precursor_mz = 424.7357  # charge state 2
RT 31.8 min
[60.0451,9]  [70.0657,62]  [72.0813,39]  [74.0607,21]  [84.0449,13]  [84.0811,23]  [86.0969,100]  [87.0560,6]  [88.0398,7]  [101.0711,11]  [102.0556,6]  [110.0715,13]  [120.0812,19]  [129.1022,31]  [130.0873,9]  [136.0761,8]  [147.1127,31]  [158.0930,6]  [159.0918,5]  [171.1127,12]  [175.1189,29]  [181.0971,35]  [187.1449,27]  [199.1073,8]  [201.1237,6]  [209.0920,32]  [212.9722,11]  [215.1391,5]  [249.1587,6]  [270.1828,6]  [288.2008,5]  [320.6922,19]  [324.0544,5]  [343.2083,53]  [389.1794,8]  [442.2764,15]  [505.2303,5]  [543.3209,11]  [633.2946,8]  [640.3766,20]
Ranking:
* (-17.03)-QPPTVPAR [0.99]
Calculated mass: 847.4552 Da; Precursor mass error: +1.9 ppm; Intensity explained: 54%; Backbone bonds with an ion: 5 of 7; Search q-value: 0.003; From protein: DAB adaptor protein 2 (DAB2, F1N371); Position in protein: 660-667; Observed mass: 847.457 Da; Stretches of unproven order: Q1-P2, P6-A7
Fragment matches:
Imm-P: 70.0657
Imm-V: 72.0813
Imm-T: 74.0607
a1: 84.0449
Imm-Q: 101.0711
y1-NH3: 158.0930
int PT-CO: 171.1127
y1: 175.1189
a2: 181.0971
int PT: 199.1073
int TV: 201.1237
b2: 209.0920
y6++: 320.6922
y3: 343.2083
b4-H2O: 389.1794
y4: 442.2764
y5: 543.3209
y6: 640.3766

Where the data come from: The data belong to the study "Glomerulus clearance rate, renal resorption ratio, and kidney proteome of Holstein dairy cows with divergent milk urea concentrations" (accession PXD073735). The material is from Bos taurus. The digestion used trypsin. The experiment used Q Exactive HF as its mass spectrometer.